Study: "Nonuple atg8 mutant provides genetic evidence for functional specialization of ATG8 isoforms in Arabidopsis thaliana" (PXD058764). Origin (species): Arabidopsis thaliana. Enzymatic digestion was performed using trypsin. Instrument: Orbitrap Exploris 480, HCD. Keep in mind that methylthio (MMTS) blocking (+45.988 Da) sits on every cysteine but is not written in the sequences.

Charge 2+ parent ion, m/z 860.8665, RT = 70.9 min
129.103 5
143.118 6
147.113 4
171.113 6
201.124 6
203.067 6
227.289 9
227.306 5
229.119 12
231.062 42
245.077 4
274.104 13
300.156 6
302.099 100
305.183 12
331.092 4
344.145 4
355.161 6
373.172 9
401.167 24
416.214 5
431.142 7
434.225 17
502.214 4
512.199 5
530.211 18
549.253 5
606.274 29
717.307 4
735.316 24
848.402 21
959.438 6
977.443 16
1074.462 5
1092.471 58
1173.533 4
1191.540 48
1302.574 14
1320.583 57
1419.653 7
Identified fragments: 147.113: y1 +K, 305.183: y3 +GT, 434.225: y4 +E, 549.253: y5 +D, 606.274: y6 +G, 735.316: y7 +E, 848.402: y8 +L, 977.443: y9 +E, 1092.471: y10 +D, 1191.540: y11 +V, 1320.583: y12 +E, 1419.653: y13 +V, 231.062: b2 +DD, 302.099: b3 +A, 401.167: b4 +V, 530.211: b5 +E, 129.103: y1-18, 416.214: y4-18, 717.307: y7-18, 959.438: y9-18, 1074.462: y10-18, 1173.533: y11-18, 1302.574: y12-18, 512.199: b5-18, 203.067: a2, 274.104: a3, 373.172: a4, 502.214: a5, 143.118: AV-28 internal, 171.113: AV internal, 201.124: VE-28 internal, 229.119: VE internal, 245.077: DE internal, 300.156: AVE internal, 344.145: EVD internal, 431.142: EGDE internal
Top hit: DDAVEVDELEGDEGTK
Confidence: 0.90
Modifications: none
Theoretical neutral mass: 1719.7323 Da
Mass error: -8.0 ppm
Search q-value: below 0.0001
Measured neutral mass: 1719.718 Da
Residues the ladder does not order: G14-T15